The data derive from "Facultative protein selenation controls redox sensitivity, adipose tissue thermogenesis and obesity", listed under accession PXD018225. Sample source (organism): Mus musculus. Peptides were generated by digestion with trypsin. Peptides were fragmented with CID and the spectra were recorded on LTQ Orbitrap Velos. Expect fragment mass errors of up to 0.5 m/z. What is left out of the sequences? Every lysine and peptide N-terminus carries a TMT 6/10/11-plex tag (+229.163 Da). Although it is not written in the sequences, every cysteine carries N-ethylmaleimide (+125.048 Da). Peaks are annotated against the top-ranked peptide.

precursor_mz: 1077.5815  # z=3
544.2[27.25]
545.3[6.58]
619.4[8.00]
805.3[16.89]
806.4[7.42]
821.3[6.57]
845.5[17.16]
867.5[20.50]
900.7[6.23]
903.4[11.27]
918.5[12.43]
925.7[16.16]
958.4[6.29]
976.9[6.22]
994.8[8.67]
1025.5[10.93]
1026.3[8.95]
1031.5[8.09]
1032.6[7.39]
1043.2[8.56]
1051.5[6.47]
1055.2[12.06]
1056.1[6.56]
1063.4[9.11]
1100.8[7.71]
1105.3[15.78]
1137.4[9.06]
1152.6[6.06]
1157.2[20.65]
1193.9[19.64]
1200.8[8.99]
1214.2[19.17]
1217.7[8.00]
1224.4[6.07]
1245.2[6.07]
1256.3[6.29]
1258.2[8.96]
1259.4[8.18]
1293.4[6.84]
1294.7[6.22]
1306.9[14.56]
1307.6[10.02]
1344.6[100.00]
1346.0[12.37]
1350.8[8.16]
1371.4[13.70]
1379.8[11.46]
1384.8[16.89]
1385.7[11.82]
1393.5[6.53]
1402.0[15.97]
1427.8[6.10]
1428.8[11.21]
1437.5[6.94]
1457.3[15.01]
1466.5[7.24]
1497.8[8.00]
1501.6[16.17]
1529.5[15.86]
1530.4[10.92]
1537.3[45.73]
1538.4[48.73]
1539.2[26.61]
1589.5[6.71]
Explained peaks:
mz,ion
619.4,y3 +ENK
805.3,y5 +GE
918.5,y6 +L
1031.5,y7 +L
1384.8,y11
1497.8,y12 +L
925.7,y15^2 +D(-18.01)VR
1063.4,y17^2 +FE
1137.4,y18^2 +F
1193.9,y19^2 +L
1258.2,y20^2 +E
1344.6,y22^2 +TA
1402.0,y23^2 +D
544.2,b3 +AQD
845.5,b6 +TAE
958.4,b7 +L
867.5,b13^2
1100.8,b18^2
1157.2,b19^2 +L
1306.9,b22^2 +LGE
1371.4,b23^2 +E
545.3,b3 M+1
806.4,y5 M+1
1385.7,y11 M+1
Match: AQDTAELFFED(-18.01)VRLPANALLGEENK 0.75; alternatively AQDTAELFFE(-18.01)DVRLPANALLGEENK 0.10
Same sequence; the site is what is uncertain.
Precursor neutral mass: 3229.723 Da